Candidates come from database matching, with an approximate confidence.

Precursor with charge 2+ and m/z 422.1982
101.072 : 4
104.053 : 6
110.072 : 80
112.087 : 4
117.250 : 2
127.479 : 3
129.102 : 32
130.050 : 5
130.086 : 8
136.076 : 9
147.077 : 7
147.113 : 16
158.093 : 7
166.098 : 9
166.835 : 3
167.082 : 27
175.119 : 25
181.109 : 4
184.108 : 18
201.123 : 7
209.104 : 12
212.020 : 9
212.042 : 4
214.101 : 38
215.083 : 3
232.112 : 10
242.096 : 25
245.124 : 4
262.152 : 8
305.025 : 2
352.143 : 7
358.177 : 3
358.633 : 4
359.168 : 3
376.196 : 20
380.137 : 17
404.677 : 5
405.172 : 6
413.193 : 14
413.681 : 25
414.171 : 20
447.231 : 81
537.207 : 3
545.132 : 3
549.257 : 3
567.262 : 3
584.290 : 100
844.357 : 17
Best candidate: QMHANSR
Reliability: very high
Elemental formula: C32H54N14O11S
Calculated mass: 842.3817 Da
Error: +0.2 ppm
Share of listed intensity explained: 62%
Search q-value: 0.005
Organism: Bacillus subtilis
Measured neutral mass: 842.382 Da
Peptide ends: one end was not made by the enzyme
Peak identities: [(101.072, "a1"), (104.053, "Imm-M"), (110.072, "Imm-H"), (112.087, "Imm-R-NH3"), (158.093, "y1-NH3"), (175.119, "y1"), (181.109, "internal-HA-CO"), (209.104, "internal-HA"), (232.112, "a2"), (242.096, "b2-H2O"), (245.124, "y2-NH3"), (262.152, "y2"), (359.168, "y3-NH3"), (376.196, "y3"), (380.137, "b3-NH3"), (413.193, "parent-H2O^2"), (413.681, "parent-NH3^2"), (447.231, "y4"), (567.262, "y5-NH3"), (584.290, "y5")]

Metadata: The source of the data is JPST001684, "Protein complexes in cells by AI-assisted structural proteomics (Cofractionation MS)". The origin of the sample is Bacillus subtilis subsp. subtilis str. 168. Sample details: strain: 168. Protease used: trypsin. MS/MS acquired on Q Exactive.